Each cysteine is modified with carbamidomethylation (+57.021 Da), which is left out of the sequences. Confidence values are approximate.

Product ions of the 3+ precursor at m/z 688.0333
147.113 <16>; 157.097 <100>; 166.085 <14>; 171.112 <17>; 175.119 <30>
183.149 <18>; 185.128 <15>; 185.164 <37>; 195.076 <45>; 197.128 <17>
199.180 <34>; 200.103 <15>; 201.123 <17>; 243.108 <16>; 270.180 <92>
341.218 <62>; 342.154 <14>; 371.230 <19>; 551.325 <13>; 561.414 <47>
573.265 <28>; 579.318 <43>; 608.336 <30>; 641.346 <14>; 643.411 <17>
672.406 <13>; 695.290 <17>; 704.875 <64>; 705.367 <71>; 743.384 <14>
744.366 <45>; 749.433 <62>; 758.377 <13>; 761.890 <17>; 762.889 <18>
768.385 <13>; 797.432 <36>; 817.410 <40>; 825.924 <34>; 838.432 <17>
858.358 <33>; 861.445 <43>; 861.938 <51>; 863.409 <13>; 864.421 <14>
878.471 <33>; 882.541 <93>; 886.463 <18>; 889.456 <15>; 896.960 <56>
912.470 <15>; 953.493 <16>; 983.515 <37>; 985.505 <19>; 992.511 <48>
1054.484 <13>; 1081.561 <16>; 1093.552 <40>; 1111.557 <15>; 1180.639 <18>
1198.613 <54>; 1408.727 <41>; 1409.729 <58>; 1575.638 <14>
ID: [+43.0058]-LLAAQNPLSQADRPHQLF
Conf.: 0.99
Elemental formula: C91H144N28O27; Precursor error: +1.2 ppm; Share of listed intensity explained: 42%; Bond coverage: 13 of 17; Protein's organism: Homo sapiens
Annotated peaks:
b1	157.097
y1	166.085
b2	270.180
b3	341.218
y5	641.346
y12²⁺	704.875
y13²⁺	761.890
y6	797.432
y14-NH3²⁺	817.410
y14²⁺	825.924
y15²⁺	861.445
y16²⁺	896.960
y7	912.470
y17²⁺	953.493
y8	983.515
y9-H2O	1093.552
y9	1111.557
y10	1198.613
y12	1408.727
y12+i	1409.729

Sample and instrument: The sample was sourced from Homo sapiens. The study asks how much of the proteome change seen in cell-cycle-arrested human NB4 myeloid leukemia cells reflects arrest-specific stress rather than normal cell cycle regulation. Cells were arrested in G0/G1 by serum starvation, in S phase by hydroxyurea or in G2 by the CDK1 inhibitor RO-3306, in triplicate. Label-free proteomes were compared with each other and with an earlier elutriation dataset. Sample conditions: strain: NB4; material: cells; medium: RPMI-1640; method: label-free nanoLC-MS/MS, Q Exactive, Top10 HCD. Ion dissociation was performed by HCD.